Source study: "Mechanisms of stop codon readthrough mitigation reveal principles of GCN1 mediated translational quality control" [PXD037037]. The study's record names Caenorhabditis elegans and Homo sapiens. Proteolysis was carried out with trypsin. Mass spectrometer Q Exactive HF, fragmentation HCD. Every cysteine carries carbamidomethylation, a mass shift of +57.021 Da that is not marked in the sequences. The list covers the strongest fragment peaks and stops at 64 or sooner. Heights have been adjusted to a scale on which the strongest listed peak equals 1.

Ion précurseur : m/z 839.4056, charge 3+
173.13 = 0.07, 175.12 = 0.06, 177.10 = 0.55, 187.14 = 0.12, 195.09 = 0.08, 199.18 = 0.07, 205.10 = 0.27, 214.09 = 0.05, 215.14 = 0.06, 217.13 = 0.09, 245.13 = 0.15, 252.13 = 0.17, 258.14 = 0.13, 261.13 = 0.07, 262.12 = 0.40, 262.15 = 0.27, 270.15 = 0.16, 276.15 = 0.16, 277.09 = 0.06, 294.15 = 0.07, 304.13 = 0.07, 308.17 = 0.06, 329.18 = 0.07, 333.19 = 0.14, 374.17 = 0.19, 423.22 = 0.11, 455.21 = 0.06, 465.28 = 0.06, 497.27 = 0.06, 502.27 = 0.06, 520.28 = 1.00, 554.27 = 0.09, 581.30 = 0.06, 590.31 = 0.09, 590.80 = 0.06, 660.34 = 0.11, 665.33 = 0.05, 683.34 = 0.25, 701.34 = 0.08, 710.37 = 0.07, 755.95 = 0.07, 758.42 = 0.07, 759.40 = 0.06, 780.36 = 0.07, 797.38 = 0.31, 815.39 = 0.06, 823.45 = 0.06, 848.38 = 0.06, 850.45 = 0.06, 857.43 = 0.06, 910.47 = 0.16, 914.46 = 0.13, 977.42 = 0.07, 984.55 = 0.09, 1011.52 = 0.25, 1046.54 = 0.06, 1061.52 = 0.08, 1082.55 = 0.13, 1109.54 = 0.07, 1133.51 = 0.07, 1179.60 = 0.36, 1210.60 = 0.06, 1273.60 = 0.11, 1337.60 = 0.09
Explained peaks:
a2: 177.10
internal TI-CO: 187.14
internal GH: 195.09
b2: 205.10
internal TI: 215.14
internal PF-CO: 217.13
internal PF: 245.13
internal PAT-H2O: 252.13
y2-H2O: 258.14
internal M(+15.99)L: 261.13
b3: 262.12
internal PAT: 270.15
y2: 276.15
internal M(+15.99)E: 277.09
internal GHV: 294.15
internal GVM(+15.99): 304.13
internal LGH: 308.17
internal TIN: 329.18
internal PFE: 374.17
y3: 423.22
internal M(+15.99)LGH: 455.21
internal PATIN: 497.27
y4-H2O: 502.27
y4: 520.28
y10-H2O^2: 581.30
y10^2: 590.31
internal PATINY: 660.34
y5-H2O: 665.33
y5: 683.34
y6-NH3: 780.36
y6: 797.38
b8: 815.39
b9-CH4SO: 850.45
y7: 910.47
b9: 914.46
y8: 1011.52
b10: 1061.52
y9: 1082.55
y10: 1179.60
b12-CH4SO: 1273.60
b12: 1337.60
Rank 1: GFGVM(+15.99)LGHVFM(+15.99)EPATINYPFEK (confidence 99%)
Theoretical neutral mass: 2515.1916 Da | Precursor error: +1.3 ppm | Cleavages seen: 14 of 21 | Measured neutral mass: 2515.195 Da